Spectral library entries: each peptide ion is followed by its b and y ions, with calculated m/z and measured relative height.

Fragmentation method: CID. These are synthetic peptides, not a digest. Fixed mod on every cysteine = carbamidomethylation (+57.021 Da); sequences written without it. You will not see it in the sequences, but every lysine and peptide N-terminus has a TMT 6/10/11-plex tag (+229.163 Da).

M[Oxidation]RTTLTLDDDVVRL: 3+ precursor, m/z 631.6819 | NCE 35
486.340	60	y4
589.326	60	b8^2
601.367	100	y5
646.840	40	b9^2
704.353	100	b10^2
716.394	40	y6
831.421	20	y7

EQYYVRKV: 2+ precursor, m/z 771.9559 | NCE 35
359.213	17	b1
447.292	1	y5^2
475.344	18	y2
487.271	15	b2
528.824	3	y6^2
534.787	4	b6^2
592.853	100	y7^2
631.445	12	y3
650.335	13	b3
713.416	65	b7^2
730.514	10	y4
813.398	13	b4
893.577	15	y5
912.466	13	b5
1056.640	14	y6
1068.568	13	b6
1184.699	22	y7

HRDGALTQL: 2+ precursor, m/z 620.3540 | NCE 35
260.160	4	y2
348.193	2	b4^2
361.208	9	y3
367.229	17	b1
383.712	6	b5^2
440.254	19	b6^2
474.292	13	y4
490.777	32	b7^2
523.330	11	b2
545.329	23	y5
554.807	100	b8^2
602.351	34	y6
638.357	66	b3
695.379	4	b4
766.416	6	b5
873.479	19	y8
879.500	17	b6
980.547	6	b7

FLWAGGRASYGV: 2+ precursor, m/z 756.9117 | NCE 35
338.171	2	y3
377.239	56	b1
490.323	58	b2
509.295	25	b7^2
544.814	6	b8^2
588.330	19	b9^2
652.341	4	y6
669.861	38	b10^2
676.402	48	b3
698.372	42	b11^2
709.363	8	y7
747.439	50	b4
766.384	35	y8
804.461	12	b5
837.421	60	y9
861.482	8	b6
1023.501	100	y10
1136.585	65	y11
1175.652	2	b9
1338.716	2	b10

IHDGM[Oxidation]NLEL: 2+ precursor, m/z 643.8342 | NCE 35
343.254	4	b1
400.202	2	b5^2
457.224	35	b6^2
472.711	1	y8^2
480.313	15	b2
513.766	56	b7^2
578.287	100	b8^2
595.340	14	b3
635.307	9	y5
652.362	2	b4
692.328	3	y6
799.397	4	b5
807.355	4	y7
913.440	3	b6
944.414	2	y8
1026.524	3	b7

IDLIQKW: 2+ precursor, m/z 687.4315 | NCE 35
205.097	4	y1
343.254	3	b1
458.281	15	b2
516.308	4	y6^2
562.355	4	y2
571.365	17	b3
585.387	100	b6^2
803.498	1	y4
812.508	2	b5
916.582	27	y5
1031.609	8	y6
1169.766	3	b6

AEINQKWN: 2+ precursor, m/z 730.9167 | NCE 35
301.207	16	b1
402.732	11	y4^2
430.250	58	b2
516.295	5	y6^2
543.334	33	b3
571.850	75	b6^2
580.817	2	y7^2
657.377	25	b4
664.890	100	b7^2
676.398	22	y3
785.435	16	b5
804.457	12	y4
918.500	41	y5
1031.583	34	y6
1142.693	6	b6
1160.626	23	y7

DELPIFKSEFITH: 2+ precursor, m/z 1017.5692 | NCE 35
345.197	11	b1
370.208	1	y3
474.240	25	b2
517.277	3	y4
587.324	23	b3
646.320	2	y5
651.397	6	b7^2
684.377	5	b4
694.913	6	b8^2
724.411	3	y10^2
733.352	6	y6
759.434	27	b9^2
780.953	1	y11^2
797.461	13	b5
832.969	67	b10^2
845.474	9	y12^2
889.511	93	b11^2
940.034	100	b12^2
944.529	11	b6
1090.609	8	y7
1237.678	11	y8
1301.787	9	b7
1350.762	2	y9
1388.819	3	b8
1447.815	30	y10
1517.862	6	b9
1560.899	6	y11
1664.930	4	b10
1689.941	3	y12
1778.014	5	b11
1879.062	6	b12

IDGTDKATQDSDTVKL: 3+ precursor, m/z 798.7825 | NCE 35
343.254	6	b1
345.242	2	y4^2
402.755	1	y5^2
458.281	48	b2
489.360	6	y2
515.303	2	b3
544.821	4	b6^2
567.814	3	y8^2
580.340	6	b7^2
588.428	4	y3
616.350	3	b4
618.338	2	y9^2
630.864	4	b8^2
653.856	3	y10^2
689.476	21	y4
694.893	7	b9^2
731.377	37	b5
752.406	44	b10^2
804.503	2	y5
832.485	44	y11^2
853.436	23	b12^2
889.999	2	y12^2
891.535	26	y6
903.960	6	b13^2
940.522	2	y13^2
953.494	2	b14^2
969.033	100	y14^2
1006.562	5	y7
1026.547	16	y15^2
1088.635	2	b6
1132.123	1	b15^2
1134.620	4	y8
1235.668	3	y9
1306.705	2	y10

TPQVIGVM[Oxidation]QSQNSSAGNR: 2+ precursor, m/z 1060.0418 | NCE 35
331.218	46	b1
346.183	5	y3
417.220	4	y4
504.252	17	y5
556.329	28	b3
591.284	32	y6
647.794	6	y12^2
655.398	96	b4
705.327	16	y7
732.847	5	y14^2
768.482	78	b5
782.381	5	y15^2
825.503	16	b6
833.386	9	y8
894.937	90	y17^2
920.418	44	y9
924.572	55	b7
1048.477	27	y10
1071.607	6	b8
1195.512	35	y11
1199.666	12	b9
1286.698	2	b10
1294.580	1	y12
1351.602	100	y13
1414.756	4	b11
1464.686	57	y14
1528.799	9	b12
1563.754	15	y15
1615.831	4	b13
1691.813	6	y16
1773.900	11	b15
1788.866	70	y17
1944.965	12	b17

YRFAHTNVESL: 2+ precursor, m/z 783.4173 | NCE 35
393.234	1	b1
452.753	4	b5^2
503.277	3	b6^2
549.335	3	b2
560.298	44	b7^2
587.304	4	y10^2
609.833	22	b8^2
674.354	100	b9^2
696.403	4	b3
717.870	24	b10^2
767.440	7	b4
799.394	3	y7
870.432	1	y8
904.499	10	b5
1005.547	2	b6
1017.500	1	y9
1119.590	2	b7
1173.601	2	y10
1218.658	1	b8

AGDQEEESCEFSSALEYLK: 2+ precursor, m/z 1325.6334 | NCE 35
376.276	18	y1
473.256	100	b3
489.360	31	y2
601.314	14	b4
652.423	62	y3
730.357	44	b5
781.466	41	y4
831.916	5	y12^2
859.399	53	b6
894.550	43	y5
960.959	17	y14^2
965.587	35	y6
988.442	75	b7
1052.619	38	y7
1075.474	26	b8
1139.651	64	y8
1175.533	2	y18^2
1235.505	29	b9
1286.719	58	y9
1364.547	57	b10
1415.762	21	y10
1511.616	47	b11
1575.793	25	y11
1598.648	21	b12
1662.825	55	y12
1685.680	11	b13
1756.717	22	b14
1791.867	27	y13
1869.801	28	b15
1920.910	21	y14
1998.844	43	b16

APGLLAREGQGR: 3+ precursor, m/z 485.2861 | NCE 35
175.119	7	y1
232.140	3	y2
273.635	14	y5^2
301.207	26	b1
351.686	2	y6^2
360.199	3	y3
387.204	5	y7^2
398.260	1	b2
417.220	39	y4
443.746	6	y8^2
454.798	23	b7^2
455.282	39	b3
500.288	2	y9^2
519.319	16	b8^2
528.799	11	y10^2
546.263	34	y5
547.830	15	b9^2
568.366	100	b4
577.325	61	y11^2
611.859	36	b10^2
640.370	39	b11^2
681.450	23	b5
702.364	1	y6
752.487	7	b6
773.401	1	y7

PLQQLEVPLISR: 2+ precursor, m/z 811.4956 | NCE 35
262.151	3	y2
327.223	2	b1
375.235	3	y3
440.307	20	b2
463.787	1	y8^2
488.319	3	y4
568.366	51	b3
585.372	51	y5
684.440	72	y6
696.424	53	b4
813.483	1	y7
926.567	29	y8
938.551	100	b6
1037.619	89	b7
1054.625	30	y9
1134.672	2	b8
1182.684	26	y10
1247.756	12	b9
1295.768	7	y11
1360.840	7	b10
1447.872	10	b11